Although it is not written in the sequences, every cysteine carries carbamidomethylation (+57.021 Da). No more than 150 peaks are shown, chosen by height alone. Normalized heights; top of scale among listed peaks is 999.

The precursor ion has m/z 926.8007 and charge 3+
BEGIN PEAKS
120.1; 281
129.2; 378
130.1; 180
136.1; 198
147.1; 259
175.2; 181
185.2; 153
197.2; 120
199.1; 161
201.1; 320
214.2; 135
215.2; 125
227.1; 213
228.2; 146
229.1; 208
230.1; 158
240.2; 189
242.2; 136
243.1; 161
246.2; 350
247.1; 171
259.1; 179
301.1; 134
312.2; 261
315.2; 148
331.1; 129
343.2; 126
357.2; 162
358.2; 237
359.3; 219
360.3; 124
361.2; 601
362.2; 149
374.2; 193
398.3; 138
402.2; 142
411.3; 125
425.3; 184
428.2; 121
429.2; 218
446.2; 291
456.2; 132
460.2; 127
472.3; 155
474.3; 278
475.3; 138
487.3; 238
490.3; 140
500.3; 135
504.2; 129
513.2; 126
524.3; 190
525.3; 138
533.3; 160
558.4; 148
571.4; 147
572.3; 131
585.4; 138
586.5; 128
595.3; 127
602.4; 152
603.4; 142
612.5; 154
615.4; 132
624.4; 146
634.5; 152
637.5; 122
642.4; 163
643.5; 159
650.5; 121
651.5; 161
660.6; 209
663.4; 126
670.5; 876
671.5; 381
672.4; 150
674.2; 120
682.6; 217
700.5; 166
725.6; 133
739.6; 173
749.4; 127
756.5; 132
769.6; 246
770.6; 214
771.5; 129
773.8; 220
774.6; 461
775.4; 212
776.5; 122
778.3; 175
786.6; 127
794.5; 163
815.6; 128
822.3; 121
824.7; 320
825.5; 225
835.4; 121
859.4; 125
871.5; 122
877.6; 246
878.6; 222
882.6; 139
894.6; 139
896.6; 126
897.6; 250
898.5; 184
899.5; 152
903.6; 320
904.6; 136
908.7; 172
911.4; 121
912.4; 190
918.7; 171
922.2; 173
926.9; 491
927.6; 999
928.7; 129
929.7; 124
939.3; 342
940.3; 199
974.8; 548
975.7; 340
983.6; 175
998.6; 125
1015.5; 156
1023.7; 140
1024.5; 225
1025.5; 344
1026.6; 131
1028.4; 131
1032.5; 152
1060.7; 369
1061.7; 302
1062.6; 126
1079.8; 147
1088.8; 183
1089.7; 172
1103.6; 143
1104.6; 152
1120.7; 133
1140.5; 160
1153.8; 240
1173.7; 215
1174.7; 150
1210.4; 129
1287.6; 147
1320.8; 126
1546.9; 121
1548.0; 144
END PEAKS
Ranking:
1. GGMDIEEVANDTPEFIYKVPVDIVK, probability 0.99
Formula: C125H196N28O41S
Monoisotopic mass: 2777.3833 Da
Precursor error: -1.1 ppm
Bond coverage: 15 of 24
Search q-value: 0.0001
Protein: Succinate-CoA ligase subunit beta (A0A913XF06)
Measured neutral mass: 2777.380 Da
Assigned peaks:
147.1,y1
474.3,y4
670.5,y6
769.6,y7
897.6,y8
1060.7,y9
1173.7,y10
1320.8,y11
725.6,y12(2+)
1546.9,y13
824.7,y14(2+)
939.3,y16(2+)
974.8,y17(2+)
1088.8,y19(2+)
361.2,b4
129.2,y1-H2O
446.2,a5
246.2,b3 or y2
456.2,b5-H2O or y4-H2O
120.1,F immonium
136.1,Y immonium
362.2,b4+i
671.5,y6+i
898.5,y8+i
1061.7,y9+i
1174.7,y10+i
1548.0,y13+i

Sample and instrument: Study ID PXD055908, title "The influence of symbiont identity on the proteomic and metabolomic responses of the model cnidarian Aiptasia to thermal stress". Sample organism: Exaiptasia diaphana. For digestion, trypsin was used. Measured on Orbitrap Fusion Lumos (HCD). Fragments were measured at unit resolution, so match them within 0.5 m/z.